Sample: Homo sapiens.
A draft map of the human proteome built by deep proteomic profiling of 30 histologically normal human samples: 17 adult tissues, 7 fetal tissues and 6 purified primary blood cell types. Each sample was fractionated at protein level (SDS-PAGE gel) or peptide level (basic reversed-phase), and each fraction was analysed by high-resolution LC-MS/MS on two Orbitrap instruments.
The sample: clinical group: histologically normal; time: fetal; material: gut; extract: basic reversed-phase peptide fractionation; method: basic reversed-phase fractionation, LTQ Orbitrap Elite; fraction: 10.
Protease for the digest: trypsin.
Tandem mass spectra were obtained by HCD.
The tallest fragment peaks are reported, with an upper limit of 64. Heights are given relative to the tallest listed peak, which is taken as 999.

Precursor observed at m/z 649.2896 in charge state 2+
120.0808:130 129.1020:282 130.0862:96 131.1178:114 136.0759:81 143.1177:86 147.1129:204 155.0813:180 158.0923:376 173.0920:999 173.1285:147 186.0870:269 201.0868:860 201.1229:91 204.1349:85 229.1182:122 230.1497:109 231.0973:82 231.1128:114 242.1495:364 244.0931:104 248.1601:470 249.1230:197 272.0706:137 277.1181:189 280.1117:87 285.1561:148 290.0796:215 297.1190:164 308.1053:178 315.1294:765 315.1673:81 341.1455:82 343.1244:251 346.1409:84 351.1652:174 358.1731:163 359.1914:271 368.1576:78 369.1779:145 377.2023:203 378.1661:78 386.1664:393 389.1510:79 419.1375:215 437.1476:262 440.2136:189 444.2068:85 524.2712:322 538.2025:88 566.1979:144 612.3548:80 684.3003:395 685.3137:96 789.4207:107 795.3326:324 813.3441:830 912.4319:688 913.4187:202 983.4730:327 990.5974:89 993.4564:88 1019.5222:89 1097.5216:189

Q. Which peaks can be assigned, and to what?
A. imm(F) at 120.0808; y1-H2O at 129.1020; y1-NH3 at 130.0862; y1 at 147.1129; internal NA-CO at 158.0923; a2 at 173.0920; internal NA at 186.0870; b2 at 201.0868; internal VE-CO at 201.1229; internal VE at 229.1182; y2-H2O at 230.1497; internal Q[Deamidated]T at 231.0973; internal EN at 244.0931; y2 at 248.1601; internal FQ[Deamidated]-CO at 249.1230; internal EC[Carbamidomethyl]-H2O at 272.0706; internal FQ[Deamidated] at 277.1181; internal C[Carbamidomethyl]F-CO at 280.1117; internal NAV at 285.1561; internal EC[Carbamidomethyl] at 290.0796; b3-H2O at 297.1190; internal C[Carbamidomethyl]F at 308.1053; b3 at 315.1294; a4 at 358.1731; y3-H2O at 359.1914; b4-H2O at 368.1576; y3 at 377.2023; internal FQ[Deamidated]T at 378.1661; b4 at 386.1664; internal VEC[Carbamidomethyl] at 389.1510; internal EC[Carbamidomethyl]F-H2O at 419.1375; internal EC[Carbamidomethyl]F at 437.1476; y4 at 524.2712; y5 at 684.3003; y6-H2O at 795.3326; y6 at 813.3441

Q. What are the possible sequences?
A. AENAVEC[Carbamidomethyl]FQ[Deamidated]TK
Confidence: 99%